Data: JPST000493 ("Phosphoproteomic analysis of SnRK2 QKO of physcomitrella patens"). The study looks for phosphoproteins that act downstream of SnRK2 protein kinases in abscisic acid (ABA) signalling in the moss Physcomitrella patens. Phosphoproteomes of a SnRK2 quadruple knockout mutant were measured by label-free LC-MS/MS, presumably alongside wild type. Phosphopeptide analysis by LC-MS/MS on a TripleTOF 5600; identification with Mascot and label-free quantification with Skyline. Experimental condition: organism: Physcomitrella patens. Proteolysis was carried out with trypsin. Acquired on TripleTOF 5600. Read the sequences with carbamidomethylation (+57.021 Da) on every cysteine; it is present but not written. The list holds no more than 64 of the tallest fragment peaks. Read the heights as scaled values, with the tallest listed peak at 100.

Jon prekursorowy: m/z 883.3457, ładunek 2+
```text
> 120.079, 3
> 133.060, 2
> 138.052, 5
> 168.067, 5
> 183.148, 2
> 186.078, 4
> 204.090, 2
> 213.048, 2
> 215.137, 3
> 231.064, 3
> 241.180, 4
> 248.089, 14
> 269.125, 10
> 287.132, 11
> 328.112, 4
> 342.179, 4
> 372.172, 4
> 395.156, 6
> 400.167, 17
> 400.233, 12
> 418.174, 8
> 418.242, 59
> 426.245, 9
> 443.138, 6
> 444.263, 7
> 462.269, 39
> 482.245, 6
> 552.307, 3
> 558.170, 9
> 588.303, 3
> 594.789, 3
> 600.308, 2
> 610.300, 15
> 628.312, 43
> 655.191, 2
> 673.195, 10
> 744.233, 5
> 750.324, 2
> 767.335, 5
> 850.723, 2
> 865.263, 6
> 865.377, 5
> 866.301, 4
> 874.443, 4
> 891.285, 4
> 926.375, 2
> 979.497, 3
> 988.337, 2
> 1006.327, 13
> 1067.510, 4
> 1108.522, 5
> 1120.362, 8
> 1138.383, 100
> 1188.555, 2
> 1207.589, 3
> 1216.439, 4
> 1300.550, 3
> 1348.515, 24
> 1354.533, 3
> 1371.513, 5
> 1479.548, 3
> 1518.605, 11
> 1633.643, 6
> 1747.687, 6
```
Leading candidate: AQSMPLPDDDDDAFDN (probable)
Modifications: none
Molecular formula: C72H104N18O32S
Theoretical neutral mass: 1764.6785 Da
Error: -0.9 ppm
Matched intensity: 55%
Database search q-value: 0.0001
Peak labels: {"y1": 133.060, "y2": 248.089, "y3": 395.156, "y10": 1138.383, "y12": 1348.515, "y13": 1479.548, "b3": 287.132, "b4": 418.174, "b6": 628.312, "b13": 1371.513, "b14": 1518.605, "b15": 1633.643, "y2-NH3": 231.064, "y10-H2O": 1120.362, "b3-H2O": 269.125, "b4-H2O": 400.167, "b6-H2O": 610.300, "b13-NH3": 1354.533, "PDD internal": 328.112, "PDDD internal": 443.138, "PDDDD internal": 558.170, "PDDDDD internal": 673.195, "immonium F": 120.079}